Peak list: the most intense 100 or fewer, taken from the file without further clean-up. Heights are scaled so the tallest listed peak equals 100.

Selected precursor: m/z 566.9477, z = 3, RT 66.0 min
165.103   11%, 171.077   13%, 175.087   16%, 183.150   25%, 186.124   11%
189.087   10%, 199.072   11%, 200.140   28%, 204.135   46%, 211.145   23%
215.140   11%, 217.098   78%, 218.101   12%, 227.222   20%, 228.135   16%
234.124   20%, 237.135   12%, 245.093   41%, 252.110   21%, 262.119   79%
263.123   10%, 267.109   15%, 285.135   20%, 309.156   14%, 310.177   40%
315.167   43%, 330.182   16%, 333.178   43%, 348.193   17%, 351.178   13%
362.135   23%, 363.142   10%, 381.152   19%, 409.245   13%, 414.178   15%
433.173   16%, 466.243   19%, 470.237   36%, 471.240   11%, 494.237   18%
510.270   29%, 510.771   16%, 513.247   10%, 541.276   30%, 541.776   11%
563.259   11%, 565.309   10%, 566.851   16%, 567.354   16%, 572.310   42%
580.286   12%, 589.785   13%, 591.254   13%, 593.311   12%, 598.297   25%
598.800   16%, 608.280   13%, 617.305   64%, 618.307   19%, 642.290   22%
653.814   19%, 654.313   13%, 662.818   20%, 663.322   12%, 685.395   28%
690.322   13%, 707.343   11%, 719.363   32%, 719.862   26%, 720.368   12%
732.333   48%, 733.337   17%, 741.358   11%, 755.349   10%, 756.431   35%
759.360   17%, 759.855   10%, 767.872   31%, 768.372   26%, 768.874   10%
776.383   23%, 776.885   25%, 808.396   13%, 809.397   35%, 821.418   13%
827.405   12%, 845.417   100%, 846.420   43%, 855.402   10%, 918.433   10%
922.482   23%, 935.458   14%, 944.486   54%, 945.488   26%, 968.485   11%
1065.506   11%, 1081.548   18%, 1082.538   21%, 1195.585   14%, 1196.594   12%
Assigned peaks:
mz,ion
186.124,y2-H2O
200.140,NL-CO internal
204.135,y2
228.135,NL internal
234.124,a2
237.135,HV internal
245.093,b2-NH3
252.110,NH internal
262.119,b2
263.123,b2 isotope
267.109,HE internal
285.135,FH internal
309.156,y5 2+
315.167,y3-H2O
333.178,y3
351.178,NHV internal
363.142,ENH-H2O internal
381.152,ENH internal
414.178,FHE internal
470.237,y4
471.240,y4 isotope
494.237,LENH internal
513.247,LDFH internal
541.276,y9 2+
541.776,y9 2+ isotope
589.785,y10-NH3 2+
598.297,y10 2+
598.800,y10 2+ isotope
617.305,y5
618.307,y5 isotope
653.814,y11-H2O 2+
654.313,y11-H2O 2+ isotope
662.818,y11 2+
663.322,y11 2+ isotope
719.363,y12 2+
719.862,y12 2+ isotope
720.368,y12 2+ 2nd isotope
732.333,y6
733.337,y6 isotope
755.349,b6
776.383,y13 2+
776.885,y13 2+ isotope
827.405,y7-H2O
845.417,y7
846.420,y7 isotope
944.486,y8
945.488,y8 isotope
1065.506,b9-NH3
1081.548,y9
1082.538,b9
1195.585,y10
1196.594,y10 isotope
Ranked matches:
1) FNLENHVLDFHEGK (very strong)
Modified residues: none | Elemental formula: C77H111N21O23 | Calculated monoisotopic mass: 1697.8162 Da | Share of listed intensity explained: 59% | Bonds covered: 12 of 13 | Protein: Transcription factor IIIA (gtf3ab, F1R8L4) | Organism: Danio rerio | Precursor neutral mass: 1697.821 Da | Residues the ladder does not order: G13-K14

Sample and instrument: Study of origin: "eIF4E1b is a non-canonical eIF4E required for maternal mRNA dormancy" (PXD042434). Source organism: Danio rerio. The digesting enzyme was trypsin. The data were collected using HCD fragmentation.